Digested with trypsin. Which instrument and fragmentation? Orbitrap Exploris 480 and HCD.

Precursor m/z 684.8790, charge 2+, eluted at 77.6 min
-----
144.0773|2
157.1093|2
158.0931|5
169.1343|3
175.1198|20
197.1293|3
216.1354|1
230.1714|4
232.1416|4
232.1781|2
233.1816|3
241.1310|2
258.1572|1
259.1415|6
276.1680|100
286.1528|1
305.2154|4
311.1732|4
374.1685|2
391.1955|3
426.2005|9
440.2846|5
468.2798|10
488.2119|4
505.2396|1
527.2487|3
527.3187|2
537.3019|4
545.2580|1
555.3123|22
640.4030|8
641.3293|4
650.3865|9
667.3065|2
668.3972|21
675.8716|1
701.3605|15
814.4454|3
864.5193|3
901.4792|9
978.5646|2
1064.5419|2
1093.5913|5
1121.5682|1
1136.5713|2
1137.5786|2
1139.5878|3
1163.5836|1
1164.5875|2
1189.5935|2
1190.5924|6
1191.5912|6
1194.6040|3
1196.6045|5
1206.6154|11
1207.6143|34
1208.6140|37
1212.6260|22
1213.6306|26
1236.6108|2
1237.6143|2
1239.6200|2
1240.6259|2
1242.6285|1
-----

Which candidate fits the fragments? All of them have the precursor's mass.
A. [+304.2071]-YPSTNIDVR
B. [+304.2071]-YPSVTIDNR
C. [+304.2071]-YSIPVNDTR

(C)

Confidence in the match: secure, 99%
Annotation:
157.1093	y1-H2O
158.0931	y1-NH3
169.1343	int. PV-CO
175.1198	y1
197.1293	int. PV
258.1572	y2-H2O
259.1415	y2-NH3
276.1680	y2
305.2154	whole tag
311.1732	int. PVN
374.1685	y3-NH3
391.1955	y3
426.2005	int. PVND
440.2846	a1
468.2798	b1
488.2119	y4-NH3
505.2396	y4
527.2487	int. PVNDT
527.3187	a2
537.3019	b2-H2O
555.3123	b2
640.4030	a3
650.3865	b3-H2O
668.3972	b3
675.8716	precursor-H2O++
701.3605	y6
814.4454	y7
864.5193	b5
901.4792	y8
978.5646	b6
1093.5913	b7